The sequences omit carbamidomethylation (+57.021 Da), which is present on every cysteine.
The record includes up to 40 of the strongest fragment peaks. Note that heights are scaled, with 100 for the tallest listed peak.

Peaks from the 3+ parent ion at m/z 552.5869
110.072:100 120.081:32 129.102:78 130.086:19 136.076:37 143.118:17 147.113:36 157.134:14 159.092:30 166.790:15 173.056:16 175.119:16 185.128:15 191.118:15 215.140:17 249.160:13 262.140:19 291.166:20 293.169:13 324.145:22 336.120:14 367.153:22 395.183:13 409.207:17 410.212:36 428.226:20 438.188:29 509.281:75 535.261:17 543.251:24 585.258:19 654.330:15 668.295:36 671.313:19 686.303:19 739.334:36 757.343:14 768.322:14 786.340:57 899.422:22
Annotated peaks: 147.113 y(1) +K; 291.166 y(3) +SG; 428.226 y(4) +H; 543.251 y(5) +D; 671.313 y(6) +Q; 786.340 y(7) +D; 899.422 y(8) +L; 367.153 b(2) +[Carbamyl]-WH; 438.188 b(3) +A; 585.258 b(4) +F; 686.303 b(5) +T; 757.343 b(6) +A; 129.102 y(1)-H2O; 130.086 y(1)-NH3; 410.212 y(4)-H2O; 768.322 y(7)-H2O; 668.295 b(5)-H2O; 739.334 b(6)-H2O; 157.134 int(AL-CO); 185.128 int(AL); 110.072 imm. H; 120.081 imm. F; 159.092 imm. W
Putative peptide: [Carbamyl]-WHAFTALDQDHSGK, probability 90%
Monoisotopic mass: 1654.7488 Da
Bonds covered: 11 of 13
Protein: Switch-associated protein 70 (SWAP70, Q9UH65)
Location: 13-26
Organism: Homo sapiens
Order not fixed by the main ion series: W1-H2, S12-G13

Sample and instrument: The sample comes from Homo sapiens. Sample details: clinical group: histologically normal; time: adult; material: monocytes; extract: basic reversed-phase peptide fractionation; method: basic reversed-phase fractionation, LTQ Orbitrap Velos; fraction: 23. Fragmentation technique: HCD.